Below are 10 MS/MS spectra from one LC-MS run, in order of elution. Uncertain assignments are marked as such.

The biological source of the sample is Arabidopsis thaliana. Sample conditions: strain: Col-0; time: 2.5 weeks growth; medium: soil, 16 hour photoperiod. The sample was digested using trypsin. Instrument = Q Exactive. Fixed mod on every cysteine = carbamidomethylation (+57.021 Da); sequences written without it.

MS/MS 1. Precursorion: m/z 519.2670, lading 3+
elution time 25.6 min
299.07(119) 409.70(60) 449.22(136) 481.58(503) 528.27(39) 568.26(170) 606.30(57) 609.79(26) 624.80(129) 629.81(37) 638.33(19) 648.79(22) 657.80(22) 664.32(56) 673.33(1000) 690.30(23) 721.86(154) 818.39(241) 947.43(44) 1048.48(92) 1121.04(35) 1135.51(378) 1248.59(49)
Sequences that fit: {"LPPLSTEPDR(me)CEK": "60%", "LPPLSTEPDRCE(me)K": "25%"}
Too few site-determining ions to place the modification firmly.
Assignments, assuming the first:
606.30  y4
818.39  y6
409.70  y6++
947.43  y7
1048.48  y8
1135.51  y9
568.26  y9++
1248.59  y10
624.80  y10++
673.33  y11++
449.22  y11+++
721.86  y12++
481.58  y12+++
664.32  y11-H2O++
528.27  internal-PLSTE

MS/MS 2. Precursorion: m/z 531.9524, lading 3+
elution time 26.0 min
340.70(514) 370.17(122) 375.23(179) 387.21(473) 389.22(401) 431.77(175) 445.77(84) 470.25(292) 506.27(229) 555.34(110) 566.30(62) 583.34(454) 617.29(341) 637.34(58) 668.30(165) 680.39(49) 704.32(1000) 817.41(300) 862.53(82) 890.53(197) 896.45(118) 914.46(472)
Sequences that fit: {"ANQRLPPLSTEPDR": "90%"}
Precursor error: +5.2 ppm
Order not fixed by the main ion series: A1-R4, T10-E11, P12-R14
Assignments:
387.21  y3
617.29  y5
704.32  y6
817.41  y7
914.46  y8
506.27  y9++
470.25  b4
583.34  b5
680.39  b6
340.70  b6++
389.22  b7++
890.53  b8
445.77  b8++
370.17  y3-NH3
896.45  y8-H2O
566.30  b5-NH3
555.34  a5
862.53  a8

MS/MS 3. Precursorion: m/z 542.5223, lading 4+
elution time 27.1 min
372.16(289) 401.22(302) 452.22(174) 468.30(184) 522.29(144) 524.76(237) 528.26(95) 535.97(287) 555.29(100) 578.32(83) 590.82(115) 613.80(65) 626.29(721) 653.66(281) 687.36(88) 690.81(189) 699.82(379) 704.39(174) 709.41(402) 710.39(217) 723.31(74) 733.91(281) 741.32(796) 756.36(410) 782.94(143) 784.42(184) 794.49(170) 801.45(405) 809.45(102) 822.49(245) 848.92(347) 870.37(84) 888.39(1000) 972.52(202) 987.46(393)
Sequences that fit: {"AHYVGKLEN(-nh3)GKVFDSSYNR": "70%"}
Assignments:
452.22  y3
626.29  y5
741.32  y6
888.39  y7
987.46  y8
699.82  y12++
756.36  y13++
848.92  y15++
653.66  y17+++
524.76  y18++++
528.26  b5
590.82  b11++
723.31  y6-H2O
870.37  y7-H2O
690.81  y12-H2O++

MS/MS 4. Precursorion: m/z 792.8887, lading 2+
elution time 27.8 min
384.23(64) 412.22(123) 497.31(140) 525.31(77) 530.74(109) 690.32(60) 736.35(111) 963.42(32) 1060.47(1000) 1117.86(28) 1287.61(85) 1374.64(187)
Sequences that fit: {"LPSGGLPGTDNSDQAR": "90%"}
Precursor error: +5.6 ppm
Order not fixed by the main ion series: G8-D10, N11-R16
Assignments:
690.32  y6
963.42  y9
1060.47  y10
530.74  y10++
1287.61  y13
1374.64  y14
736.35  y15++
412.22  b5
525.31  b6
384.23  a5
497.31  a6

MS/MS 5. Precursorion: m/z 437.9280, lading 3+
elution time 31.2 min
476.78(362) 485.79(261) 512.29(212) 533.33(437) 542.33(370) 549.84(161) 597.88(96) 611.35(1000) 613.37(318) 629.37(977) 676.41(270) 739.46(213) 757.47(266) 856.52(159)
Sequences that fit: {"DIINVKP(ox)LIDR": "70%"}
Assignments:
629.37  y5
757.47  y6
856.52  y7
485.79  y8++
542.33  y9++
611.35  y5-H2O
739.46  y6-H2O
476.78  y8-H2O++
533.33  y9-H2O++

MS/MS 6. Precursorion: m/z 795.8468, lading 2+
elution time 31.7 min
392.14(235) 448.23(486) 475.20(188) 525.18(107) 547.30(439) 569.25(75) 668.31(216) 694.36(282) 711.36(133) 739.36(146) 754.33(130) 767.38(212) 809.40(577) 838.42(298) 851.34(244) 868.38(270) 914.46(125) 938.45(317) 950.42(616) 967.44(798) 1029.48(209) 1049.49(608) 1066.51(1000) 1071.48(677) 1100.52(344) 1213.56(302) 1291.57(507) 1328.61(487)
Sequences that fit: {"NNAGYPHNVVFDED": "99%"}
Precursor error: +2.8 ppm
Order not fixed by the main ion series: N1-A3, G4-Y5, P6-H7, E13-D14
Assignments:
525.18  y4
1071.48  y9
1291.57  y11
754.33  b7
868.38  b8
967.44  b9
1066.51  b10
1213.56  b11
1328.61  b12
851.34  b8-NH3
950.42  b9-NH3
1049.49  b10-NH3
448.23  internal-PHNV
547.30  internal-PHNVV

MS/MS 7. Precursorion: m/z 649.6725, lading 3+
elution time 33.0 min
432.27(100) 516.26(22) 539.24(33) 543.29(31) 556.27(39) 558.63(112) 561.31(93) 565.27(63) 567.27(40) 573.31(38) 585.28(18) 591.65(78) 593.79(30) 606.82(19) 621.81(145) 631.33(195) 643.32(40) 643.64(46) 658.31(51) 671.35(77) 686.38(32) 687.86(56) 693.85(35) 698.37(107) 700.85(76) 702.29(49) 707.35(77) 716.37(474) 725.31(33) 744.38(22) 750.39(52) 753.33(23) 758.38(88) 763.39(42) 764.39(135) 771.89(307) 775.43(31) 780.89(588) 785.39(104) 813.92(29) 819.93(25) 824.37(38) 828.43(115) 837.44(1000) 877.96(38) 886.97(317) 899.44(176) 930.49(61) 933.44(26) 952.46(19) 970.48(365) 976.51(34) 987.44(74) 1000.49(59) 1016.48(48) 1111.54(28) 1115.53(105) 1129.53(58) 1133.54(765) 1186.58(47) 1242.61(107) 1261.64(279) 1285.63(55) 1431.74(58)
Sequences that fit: {"SSVLEGLKYANSHEWVK": "99%"}
Precursor error: +3.0 ppm
Order not fixed by the main ion series: W15-K17
Assignments:
432.27  y3
561.31  y4
698.37  y5
785.39  y6
899.44  y7
970.48  y8
1133.54  y9
567.27  y9++
1261.64  y10
631.33  y10++
687.86  y11++
1431.74  y12
716.37  y12++
780.89  y13++
837.44  y14++
558.63  y14+++
886.97  y15++
591.65  y15+++
930.49  y16++
686.38  b7
693.85  b13++
758.38  b14++
543.29  y4-H2O
952.46  y8-H2O
1115.53  y9-H2O
771.89  y13-H2O++
828.43  y14-H2O++

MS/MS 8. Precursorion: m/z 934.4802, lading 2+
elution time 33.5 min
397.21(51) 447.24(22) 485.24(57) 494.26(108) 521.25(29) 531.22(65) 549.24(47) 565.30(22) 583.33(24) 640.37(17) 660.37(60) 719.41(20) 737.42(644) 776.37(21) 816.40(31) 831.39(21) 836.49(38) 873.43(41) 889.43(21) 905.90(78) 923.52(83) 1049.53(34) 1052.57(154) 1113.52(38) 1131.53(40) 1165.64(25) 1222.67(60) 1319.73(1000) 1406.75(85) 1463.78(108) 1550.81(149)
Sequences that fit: {"GLM(ox)SGSPGIESVPGPELPK": "99%"}
Precursor error: +3.3 ppm
Order not fixed by the main ion series: G1-M3, G14-K19
Assignments:
640.37  y6
737.42  y7
836.49  y8
923.52  y9
1052.57  y10
1165.64  y11
1222.67  y12
1319.73  y13
660.37  y13++
1406.75  y14
1463.78  y15
1550.81  y16
549.24  b6
816.40  b9
1131.53  b12
719.41  y7-H2O
531.22  b6-H2O
1113.52  b12-H2O
397.21  internal-PGIE
494.26  internal-PGPEL

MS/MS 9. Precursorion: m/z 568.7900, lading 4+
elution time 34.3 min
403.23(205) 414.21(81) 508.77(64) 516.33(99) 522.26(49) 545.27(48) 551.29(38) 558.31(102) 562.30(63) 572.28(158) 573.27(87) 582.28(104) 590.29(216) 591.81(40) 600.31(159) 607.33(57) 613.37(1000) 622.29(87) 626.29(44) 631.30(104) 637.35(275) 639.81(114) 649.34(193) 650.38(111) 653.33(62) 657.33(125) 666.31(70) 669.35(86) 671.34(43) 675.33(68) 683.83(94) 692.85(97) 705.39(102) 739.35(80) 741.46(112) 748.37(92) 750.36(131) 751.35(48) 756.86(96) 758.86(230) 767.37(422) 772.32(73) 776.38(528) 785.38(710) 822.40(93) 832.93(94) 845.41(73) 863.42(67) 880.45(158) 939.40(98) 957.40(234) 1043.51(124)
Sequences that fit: {"AFVGNTIGQANGVYDKPLDLR + an aluminium ion in place of three protons (+23.958 Da) (site open)": "90%"}
Assignments:
403.23  y3
613.37  y5
741.46  y6
880.45  y7
1043.51  y8
522.26  y8++
600.31  y10++
657.33  y11++
692.85  y12++
785.38  y14++
590.29  b6
863.42  y7-NH3
683.83  y12-H2O++
748.37  y13-NH3++
776.38  y14-H2O++
832.93  y15-H2O++
572.28  b6-H2O
573.27  b6-NH3
562.30  a6

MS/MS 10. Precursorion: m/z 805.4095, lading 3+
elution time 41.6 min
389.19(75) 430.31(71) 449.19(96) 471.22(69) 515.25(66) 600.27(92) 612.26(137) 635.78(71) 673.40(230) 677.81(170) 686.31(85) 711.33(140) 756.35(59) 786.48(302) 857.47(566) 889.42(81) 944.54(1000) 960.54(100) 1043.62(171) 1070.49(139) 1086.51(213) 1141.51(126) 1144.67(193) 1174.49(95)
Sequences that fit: no confident match